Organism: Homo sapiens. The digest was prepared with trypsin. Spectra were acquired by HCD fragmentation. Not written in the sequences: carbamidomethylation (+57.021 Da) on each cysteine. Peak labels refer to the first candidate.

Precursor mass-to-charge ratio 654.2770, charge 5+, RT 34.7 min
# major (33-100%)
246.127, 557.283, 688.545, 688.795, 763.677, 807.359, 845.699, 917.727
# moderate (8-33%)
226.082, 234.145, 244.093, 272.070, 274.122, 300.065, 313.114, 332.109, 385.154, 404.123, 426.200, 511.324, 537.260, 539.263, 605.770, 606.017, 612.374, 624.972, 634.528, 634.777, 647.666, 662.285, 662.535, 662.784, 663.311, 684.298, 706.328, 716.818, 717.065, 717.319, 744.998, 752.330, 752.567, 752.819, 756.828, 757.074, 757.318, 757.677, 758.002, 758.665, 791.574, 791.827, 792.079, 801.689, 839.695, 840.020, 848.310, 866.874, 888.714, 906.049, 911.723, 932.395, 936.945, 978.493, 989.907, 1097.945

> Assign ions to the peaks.
y2 +SK 234.145, y4 +WH 557.283, y9++ 537.260, y13+++ 539.263, y15++ +KE 936.945, y15+++ 624.972, y16+++ +D 663.311, y17+++ +E 706.328, y19+++ +GD 763.677, y20+++ +M 807.359, y21+++ +D 845.699, y22+++ +E 888.714, y23+++ +S 917.727, b2 +NE 244.093, b3 +C 404.123, b7 848.310, b2-H2O 226.082, internal CI-CO 246.127, internal CI 274.122, internal SED 332.109

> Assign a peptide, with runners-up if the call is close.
{"NECISEDMGDEDKEERQESRASDWHSK": "99%"}

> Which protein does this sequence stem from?
BRCA1-A complex subunit RAP80 (UIMC1, Q96RL1), residues 346 to 372.

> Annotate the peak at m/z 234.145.
Assignment for m/z 234.145: y2, i.e. the last 2 residues (SK), charge 1+.

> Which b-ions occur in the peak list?
b2, b3 and b7.